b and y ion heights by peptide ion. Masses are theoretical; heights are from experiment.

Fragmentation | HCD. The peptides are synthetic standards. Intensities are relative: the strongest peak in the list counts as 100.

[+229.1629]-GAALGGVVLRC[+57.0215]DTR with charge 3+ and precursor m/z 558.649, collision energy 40
175.119: 18 <y1>
276.167: 100 <y2>
287.192: 3 <b1>
358.229: 7 <b2>
429.266: 20 <b3>
542.350: 7 <b4>
551.224: 4 <y4>
562.361: 3 <b10^2>
566.798: 1 <y10^2>
599.371: 7 <b5>
642.376: 2 <b11^2>
656.393: 32 <b6>
658.859: 1 <y12^2>
699.890: 44 <b12^2>
750.414: 2 <b13^2>
755.461: 17 <b7>
854.530: 7 <b8>
967.614: 2 <b9>
1132.589: 1 <y10>
1245.673: 3 <y11>

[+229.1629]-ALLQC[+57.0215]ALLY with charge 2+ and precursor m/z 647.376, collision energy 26
182.081: 5 <y1>
295.165: 26 <y2>
414.291: 3 <b2>
527.375: 6 <b3>
655.434: 16 <b4>
815.465: 11 <b5>
886.502: 100 <b6>
999.586: 95 <b7>
1112.670: 5 <b8>

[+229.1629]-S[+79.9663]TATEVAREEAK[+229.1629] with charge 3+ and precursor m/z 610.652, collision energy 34
376.276: 47 <y1>
397.169: 28 <b1>
431.253: 13 <y5^2>
447.313: 69 <y2>
466.772: 15 <y6^2>
498.216: 3 <b2>
516.306: 100 <y7^2>
569.253: 6 <b3>
576.355: 50 <y3>
580.827: 14 <y8^2>
627.800: 4 <b9^2>
631.351: 27 <y9^2>
666.870: 35 <y10^2>
692.321: 10 <b10^2>
705.398: 45 <y4>
717.393: 65 <y11^2>
727.840: 4 <b11^2>
799.344: 20 <b5>
898.412: 9 <b6>

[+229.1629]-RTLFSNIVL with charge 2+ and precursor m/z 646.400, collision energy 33
132.102: 9 <y1>
231.170: 41 <y2>
344.254: 4 <y3>
374.239: 3 <b4^2>
386.271: 3 <b1>
417.755: 3 <b5^2>
474.777: 87 <b6^2>
531.319: 100 <b7^2>
580.853: 37 <b8^2>
600.403: 4 <b3>
747.471: 3 <b4>
834.503: 3 <b5>
948.546: 24 <b6>
1061.630: 13 <b7>

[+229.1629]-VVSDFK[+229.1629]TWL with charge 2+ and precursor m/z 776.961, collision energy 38
329.239: 100 <b1>
428.307: 50 <b2>
515.339: 14 <b3>
567.850: 42 <b6^2>
618.374: 43 <b7^2>
630.366: 95 <b4>
711.413: 30 <b8^2>
776.487: 54 <y4>
923.555: 49 <y5>
1038.582: 9 <y6>
1125.614: 35 <y7>
1224.683: 41 <y8>
1235.740: 3 <b7>